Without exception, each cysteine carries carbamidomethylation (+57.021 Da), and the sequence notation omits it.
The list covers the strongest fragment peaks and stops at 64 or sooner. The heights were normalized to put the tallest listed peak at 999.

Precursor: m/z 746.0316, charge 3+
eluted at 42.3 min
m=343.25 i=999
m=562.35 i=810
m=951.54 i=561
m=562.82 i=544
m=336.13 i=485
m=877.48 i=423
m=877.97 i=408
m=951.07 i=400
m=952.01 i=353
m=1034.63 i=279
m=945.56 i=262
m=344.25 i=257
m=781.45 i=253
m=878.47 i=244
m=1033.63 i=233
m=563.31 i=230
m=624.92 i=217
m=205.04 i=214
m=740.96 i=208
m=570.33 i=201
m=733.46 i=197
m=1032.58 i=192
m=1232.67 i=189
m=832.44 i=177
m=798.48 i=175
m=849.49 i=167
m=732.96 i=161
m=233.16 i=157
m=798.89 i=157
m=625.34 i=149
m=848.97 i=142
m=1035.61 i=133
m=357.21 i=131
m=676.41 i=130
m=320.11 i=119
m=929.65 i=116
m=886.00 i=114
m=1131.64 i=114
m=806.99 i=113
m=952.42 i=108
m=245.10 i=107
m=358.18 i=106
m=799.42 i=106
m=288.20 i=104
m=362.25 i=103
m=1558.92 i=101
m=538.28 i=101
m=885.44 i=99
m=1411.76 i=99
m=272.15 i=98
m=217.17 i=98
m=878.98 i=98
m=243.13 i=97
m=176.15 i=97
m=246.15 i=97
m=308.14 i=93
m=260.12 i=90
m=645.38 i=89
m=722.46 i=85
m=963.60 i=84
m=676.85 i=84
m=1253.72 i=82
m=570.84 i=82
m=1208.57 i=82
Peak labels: 343.25 (y3 +PAR), 562.35 (y10 2+), 676.41 (y12 2+ +ID), 732.96 (y13 2+ +I), 798.48 (y14 2+ +M), 848.97 (y15 2+ +T), 877.48 (y16 2+ +G), 951.07 (y17 2+ +F), 205.04 (b2 +M(ox)G), 336.13 (b3 +M), 885.44 (b8), 308.14 (a3)
Top candidate: M(ox)GMFGTMIIDPAIRPMDPAR (good) or MGM(ox)FGTMIIDPAIRPMDPAR (speculative)
PTMs: oxidation on M1 | Precursor mass error: +2.6 ppm | Share of listed intensity explained: 32% | Protein match: Copper-containing nitrite reductase (Nmar_1354, A9A2L1) | Taxon: Nitrosopumilus maritimus

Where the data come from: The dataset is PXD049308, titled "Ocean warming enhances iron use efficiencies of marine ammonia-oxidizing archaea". The sample comes from Nitrosopumilus maritimus SCM1. Recorded for this sample: strain: SCM1; material: whole cells; medium: trace metal clean medium with 1 mM ammonia. The sample was digested using trypsin. Measurements were performed with Orbitrap Fusion as the instrument. MS2 resolution: low (0.5 m/z tolerance).